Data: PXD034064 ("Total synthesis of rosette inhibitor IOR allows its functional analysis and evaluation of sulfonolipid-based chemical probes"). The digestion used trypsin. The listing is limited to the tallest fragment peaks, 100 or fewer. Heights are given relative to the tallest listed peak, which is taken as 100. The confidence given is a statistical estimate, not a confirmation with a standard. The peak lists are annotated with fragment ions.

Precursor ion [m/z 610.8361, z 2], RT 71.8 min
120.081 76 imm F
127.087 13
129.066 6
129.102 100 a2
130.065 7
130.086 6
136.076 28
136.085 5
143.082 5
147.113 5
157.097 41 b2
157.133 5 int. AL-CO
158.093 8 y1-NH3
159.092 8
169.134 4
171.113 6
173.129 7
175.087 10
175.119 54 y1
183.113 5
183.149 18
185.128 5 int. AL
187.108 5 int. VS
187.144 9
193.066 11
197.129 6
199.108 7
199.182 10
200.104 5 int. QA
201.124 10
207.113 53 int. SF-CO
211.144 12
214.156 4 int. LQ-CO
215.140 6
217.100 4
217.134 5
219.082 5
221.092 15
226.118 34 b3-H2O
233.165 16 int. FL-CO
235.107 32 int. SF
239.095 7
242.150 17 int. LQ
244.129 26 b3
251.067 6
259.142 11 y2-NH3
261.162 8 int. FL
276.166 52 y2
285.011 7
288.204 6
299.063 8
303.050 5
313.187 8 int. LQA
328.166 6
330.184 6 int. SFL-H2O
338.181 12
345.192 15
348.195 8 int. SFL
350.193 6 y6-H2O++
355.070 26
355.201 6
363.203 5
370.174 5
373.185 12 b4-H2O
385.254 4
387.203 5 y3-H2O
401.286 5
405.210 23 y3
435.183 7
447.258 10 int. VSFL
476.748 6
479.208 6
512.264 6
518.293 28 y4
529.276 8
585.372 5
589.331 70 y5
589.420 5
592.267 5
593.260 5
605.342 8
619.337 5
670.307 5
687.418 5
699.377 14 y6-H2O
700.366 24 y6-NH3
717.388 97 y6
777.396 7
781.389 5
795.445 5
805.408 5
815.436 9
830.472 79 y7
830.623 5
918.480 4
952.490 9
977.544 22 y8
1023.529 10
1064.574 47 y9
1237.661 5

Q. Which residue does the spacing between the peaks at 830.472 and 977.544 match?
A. The step is 147.072; phenylalanine (F) has residue mass 147.068 and matches it.

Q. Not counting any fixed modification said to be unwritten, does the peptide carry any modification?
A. Negative.

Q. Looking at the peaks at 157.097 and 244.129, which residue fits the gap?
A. The difference is 87.032, which corresponds to serine (S), residue mass 87.032.

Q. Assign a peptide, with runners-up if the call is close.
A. GVSFLQALETR
Confidence in the match: 99%

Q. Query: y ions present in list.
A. y1, y2, y3, y4, y5, y6, y7, y8 and y9.

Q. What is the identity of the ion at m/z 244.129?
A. m/z 244.129: b3, the first 3 residues (GVS), charge 1+.

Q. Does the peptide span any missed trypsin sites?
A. The peptide contains none.